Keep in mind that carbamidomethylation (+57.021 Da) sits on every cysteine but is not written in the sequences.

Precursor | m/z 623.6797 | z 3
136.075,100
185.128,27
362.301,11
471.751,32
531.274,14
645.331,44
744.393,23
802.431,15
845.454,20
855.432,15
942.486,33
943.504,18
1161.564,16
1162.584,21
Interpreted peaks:
136.08,immonium Y
471.75,y8++
645.33,y5+
744.39,y6+
845.45,y7+
942.49,y8+
Assignment: IPQVLVNYPTVNENLR - very likely, 90%
Formula: C84H137N23O25
Calculated mass: 1868.0156 Da
Precursor error: +0.9 ppm
Explained intensity: 65%
Backbone bonds with an ion: 4 of 15
Source protein: Septin and tuftelin-interacting protein 1 homolog (stip-1, Q17784)
Protein positions: 698-713
Species: Caenorhabditis elegans
Precursor neutral mass: 1868.017 Da

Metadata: Sampled organism(s): Caenorhabditis elegans. Conditions of this sample: material: embryos; treatment: heat stress (26 °C); extract: GFP-Trap immunoprecipitation. The digest was prepared with trypsin. The peptide ions were fragmented by HCD; the mass spectrometer was Orbitrap Exploris 480.